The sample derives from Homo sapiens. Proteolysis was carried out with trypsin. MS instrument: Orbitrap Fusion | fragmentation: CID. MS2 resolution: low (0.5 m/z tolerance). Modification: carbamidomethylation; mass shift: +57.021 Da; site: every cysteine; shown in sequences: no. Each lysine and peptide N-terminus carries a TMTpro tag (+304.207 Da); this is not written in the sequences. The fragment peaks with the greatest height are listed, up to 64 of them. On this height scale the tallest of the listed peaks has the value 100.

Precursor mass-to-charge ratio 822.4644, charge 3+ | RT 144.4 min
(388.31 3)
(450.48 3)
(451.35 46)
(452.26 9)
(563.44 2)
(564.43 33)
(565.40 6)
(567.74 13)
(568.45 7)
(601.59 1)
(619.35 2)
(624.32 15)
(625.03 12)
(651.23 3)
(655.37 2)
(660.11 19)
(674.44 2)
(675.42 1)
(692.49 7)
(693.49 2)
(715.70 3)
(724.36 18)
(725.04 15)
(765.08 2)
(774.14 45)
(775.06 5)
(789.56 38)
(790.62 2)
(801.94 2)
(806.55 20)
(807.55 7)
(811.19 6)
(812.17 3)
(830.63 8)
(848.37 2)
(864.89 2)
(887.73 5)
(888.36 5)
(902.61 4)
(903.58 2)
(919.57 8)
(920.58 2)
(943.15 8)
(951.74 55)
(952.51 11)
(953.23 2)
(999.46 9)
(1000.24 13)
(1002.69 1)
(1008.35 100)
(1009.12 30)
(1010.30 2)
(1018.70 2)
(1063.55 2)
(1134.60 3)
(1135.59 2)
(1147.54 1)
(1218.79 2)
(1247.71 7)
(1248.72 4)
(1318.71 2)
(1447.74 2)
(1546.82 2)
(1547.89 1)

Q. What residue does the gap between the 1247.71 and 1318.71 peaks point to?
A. Spacing 71.00 -> alanine (A), residue mass 71.04.

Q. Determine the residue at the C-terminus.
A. Lysine, written K.

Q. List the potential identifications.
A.
1) SVQNDSQAIAEVLNQLK, 0.99

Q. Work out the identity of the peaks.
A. 1008.35 is b_16^2+; 951.74 is b_15^2+; 451.35 is y_1; 774.14 is b_12^2+; 789.56 is y_4-17; 564.43 is y_2; 806.55 is y_4; 660.11 is b_10^2+; 724.36 is b_11^2+; 624.32 is b_9^2+; 567.74 is b_8^2+; 999.46 is b_16-18^2+ or b_16-17^2+; 452.26 is y_1 isotope; 830.63 is b_13^2+; 919.57 is y_5; 807.55 is y_4 isotope; 692.49 is y_3; 1247.71 is b_9; 565.40 is y_2 isotope; 887.73 is b_14^2+; 902.61 is y_5-17; 1248.72 is b_9 isotope; 1134.60 is b_8; 1018.70 is y_6; 1318.71 is b_10; 1447.74 is b_11; 693.49 is y_3 isotope; 920.58 is y_5 isotope; 790.62 is y_4-17 isotope; 1063.55 is b_7; 1546.82 is b_12; 619.35 is b_3; 903.58 is y_5-17 isotope; 1218.79 is y_8; 1135.59 is b_8 isotope; 1547.89 is b_12 isotope

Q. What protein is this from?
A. Desmoplakin (DSP, P15924), residues 711 to 727.

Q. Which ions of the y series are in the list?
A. y1, y2, y3, y4, y5, y6 and y8.